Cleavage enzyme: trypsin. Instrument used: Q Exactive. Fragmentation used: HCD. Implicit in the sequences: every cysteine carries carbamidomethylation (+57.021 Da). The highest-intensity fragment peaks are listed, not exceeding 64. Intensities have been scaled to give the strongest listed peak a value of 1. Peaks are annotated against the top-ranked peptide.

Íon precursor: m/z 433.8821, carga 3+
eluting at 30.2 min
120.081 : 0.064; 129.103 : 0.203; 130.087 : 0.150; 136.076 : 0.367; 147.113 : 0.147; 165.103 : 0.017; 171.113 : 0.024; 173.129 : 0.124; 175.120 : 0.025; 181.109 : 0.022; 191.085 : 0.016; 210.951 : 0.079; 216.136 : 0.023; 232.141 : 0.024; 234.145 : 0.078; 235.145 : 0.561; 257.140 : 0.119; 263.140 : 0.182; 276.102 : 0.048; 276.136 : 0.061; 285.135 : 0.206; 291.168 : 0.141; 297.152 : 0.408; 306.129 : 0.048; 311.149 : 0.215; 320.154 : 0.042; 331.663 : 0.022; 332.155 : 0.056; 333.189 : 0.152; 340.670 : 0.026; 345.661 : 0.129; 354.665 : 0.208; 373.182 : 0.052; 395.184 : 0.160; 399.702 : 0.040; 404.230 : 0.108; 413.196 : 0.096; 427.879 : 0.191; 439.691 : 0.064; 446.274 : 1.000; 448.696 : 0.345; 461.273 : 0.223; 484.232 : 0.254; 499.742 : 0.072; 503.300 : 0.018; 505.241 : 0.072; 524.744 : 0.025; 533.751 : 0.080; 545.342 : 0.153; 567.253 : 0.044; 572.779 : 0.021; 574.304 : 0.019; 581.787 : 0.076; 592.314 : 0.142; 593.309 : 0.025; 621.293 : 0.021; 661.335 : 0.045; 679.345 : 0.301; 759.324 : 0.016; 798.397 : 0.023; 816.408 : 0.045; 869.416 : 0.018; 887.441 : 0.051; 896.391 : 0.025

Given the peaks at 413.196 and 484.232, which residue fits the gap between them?
Subtraction gives 71.036, which matches the residue mass of alanine (A) (71.037).

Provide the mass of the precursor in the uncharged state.
Evaluating 3 × (m/z − 1.00728) gives 1298.624 Da.

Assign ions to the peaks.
{"147.113": "y1 +K", "234.145": "y2 +S", "291.168": "y3 +G", "461.273": "y5 +GL", "592.314": "y6 +M", "679.345": "y7 +S", "816.408": "y8 +H", "887.441": "y9 +A", "581.787": "y11^2 +FQ", "285.135": "b2 +HF", "413.196": "b3 +Q", "484.232": "b4 +A", "621.293": "b5 +H", "311.149": "b5^2", "354.665": "b6^2 +S", "896.391": "b8 +MG", "448.696": "b8^2", "505.241": "b9^2 +L", "533.751": "b10^2 +G", "129.103": "y1-H2O", "130.087": "y1-NH3", "216.136": "y2-H2O", "574.304": "y6-H2O", "661.335": "y7-H2O", "331.663": "y7-NH3^2", "798.397": "y8-H2O", "399.702": "y8-H2O^2", "499.742": "y10-NH3^2", "572.779": "y11-H2O^2", "395.184": "b3-H2O", "345.661": "b6-H2O^2", "439.691": "b8-H2O^2", "524.744": "b10-H2O^2", "257.140": "a2", "427.879": "p-H2O^3", "171.113": "GL internal", "276.102": "SMG internal", "276.136": "FQ internal", "120.081": "immonium F"}

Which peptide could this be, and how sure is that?
HFQAHSMGLGSK - 99%